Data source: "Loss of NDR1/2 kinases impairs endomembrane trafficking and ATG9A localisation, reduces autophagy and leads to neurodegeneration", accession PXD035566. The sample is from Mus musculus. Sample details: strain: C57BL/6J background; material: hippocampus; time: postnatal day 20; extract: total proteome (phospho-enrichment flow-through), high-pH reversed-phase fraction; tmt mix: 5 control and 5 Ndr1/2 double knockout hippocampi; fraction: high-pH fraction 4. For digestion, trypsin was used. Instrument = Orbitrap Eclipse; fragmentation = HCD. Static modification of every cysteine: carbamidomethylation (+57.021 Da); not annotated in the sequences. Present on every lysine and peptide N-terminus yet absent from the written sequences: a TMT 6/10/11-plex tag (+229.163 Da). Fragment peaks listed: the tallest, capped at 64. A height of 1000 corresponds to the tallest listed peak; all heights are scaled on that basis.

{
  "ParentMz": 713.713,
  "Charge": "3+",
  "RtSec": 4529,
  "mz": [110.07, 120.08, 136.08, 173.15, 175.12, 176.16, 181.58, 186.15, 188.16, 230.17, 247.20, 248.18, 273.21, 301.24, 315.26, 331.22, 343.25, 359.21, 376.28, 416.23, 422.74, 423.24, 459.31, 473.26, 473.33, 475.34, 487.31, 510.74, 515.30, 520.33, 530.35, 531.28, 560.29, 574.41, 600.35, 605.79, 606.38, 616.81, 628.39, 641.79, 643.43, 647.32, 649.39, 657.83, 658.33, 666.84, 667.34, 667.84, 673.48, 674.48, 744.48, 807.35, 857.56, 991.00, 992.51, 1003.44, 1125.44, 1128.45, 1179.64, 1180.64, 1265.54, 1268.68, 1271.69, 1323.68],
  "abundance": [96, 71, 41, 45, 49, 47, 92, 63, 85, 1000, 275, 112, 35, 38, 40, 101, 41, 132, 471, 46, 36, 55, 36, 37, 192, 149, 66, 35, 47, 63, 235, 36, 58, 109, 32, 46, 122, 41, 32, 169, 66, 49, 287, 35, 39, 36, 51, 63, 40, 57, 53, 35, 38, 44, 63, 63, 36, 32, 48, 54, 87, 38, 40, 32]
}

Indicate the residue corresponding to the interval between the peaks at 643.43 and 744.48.
The interval measures 101.05 and matches threonine (T), residue mass 101.05.

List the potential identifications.
ENSSCGRFDITIGPK (99%)

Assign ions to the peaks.
* 230.17 = cleaved tag
* 376.28 = y1
* 530.35 = y3
* 473.33 = y2
* 641.79 = b9++
* 359.21 = b1
* 331.22 = a1
* 1265.54 = b9-NH3
* 120.08 = immonium F
* 643.43 = y4
* 1003.44 = b7-NH3
* 560.29 = b3
* 744.48 = y5
* 647.32 = b4
* 857.56 = y6
* 473.26 = b2
* 510.74 = b7++
* 807.35 = b5